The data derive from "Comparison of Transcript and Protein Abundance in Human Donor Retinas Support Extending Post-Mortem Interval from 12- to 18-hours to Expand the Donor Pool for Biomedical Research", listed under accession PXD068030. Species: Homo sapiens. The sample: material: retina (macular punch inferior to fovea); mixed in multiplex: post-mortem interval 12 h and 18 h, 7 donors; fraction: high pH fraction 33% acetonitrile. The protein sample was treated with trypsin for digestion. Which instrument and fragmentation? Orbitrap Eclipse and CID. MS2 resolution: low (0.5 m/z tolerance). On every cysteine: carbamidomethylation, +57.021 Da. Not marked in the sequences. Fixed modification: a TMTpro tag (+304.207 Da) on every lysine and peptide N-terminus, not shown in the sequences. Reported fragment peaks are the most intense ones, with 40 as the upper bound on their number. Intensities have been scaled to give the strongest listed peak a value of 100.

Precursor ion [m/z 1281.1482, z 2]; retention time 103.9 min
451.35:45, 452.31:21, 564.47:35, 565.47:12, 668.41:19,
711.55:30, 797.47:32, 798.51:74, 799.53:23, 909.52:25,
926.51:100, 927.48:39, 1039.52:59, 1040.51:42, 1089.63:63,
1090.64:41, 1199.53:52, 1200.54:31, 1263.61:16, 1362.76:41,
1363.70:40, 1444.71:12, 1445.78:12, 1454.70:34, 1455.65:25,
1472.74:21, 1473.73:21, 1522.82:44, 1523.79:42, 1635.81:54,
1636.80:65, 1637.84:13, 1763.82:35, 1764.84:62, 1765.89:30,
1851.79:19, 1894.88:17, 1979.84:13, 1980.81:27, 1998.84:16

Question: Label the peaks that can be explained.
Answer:
451.35  y1+
452.31  b1+
564.47  y2+
565.47  y2+ M+1
668.41  b3+
711.55  y3+
797.47  b4+
798.51  y4+
799.53  y4+ M+1
909.52  y5-NH3+
926.51  b5+ or y5+
1039.52  b6+
1040.51  b6+ M+1
1089.63  y6+
1090.64  y6+ M+1
1199.53  b7+
1200.54  b7+ M+1
1362.76  y8+
1363.70  y8+ M+1
1444.71  a9+
1454.70  b9-H2O+
1455.65  b9-H2O+ M+1
1472.74  b9+
1473.73  b9+ M+1
1522.82  y9+
1523.79  y9+ M+1
1635.81  y10+
1636.80  y10+ M+1
1763.82  b11+
1764.84  y11+
1765.89  y11+ M+1
1979.84  b13-H2O+
1980.81  b13-NH3+

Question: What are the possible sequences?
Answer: FSEEELCSWYQSFLK, 99%

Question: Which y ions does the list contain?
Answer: y1, y2, y3, y4, y6, y8, y9, y10 and y11.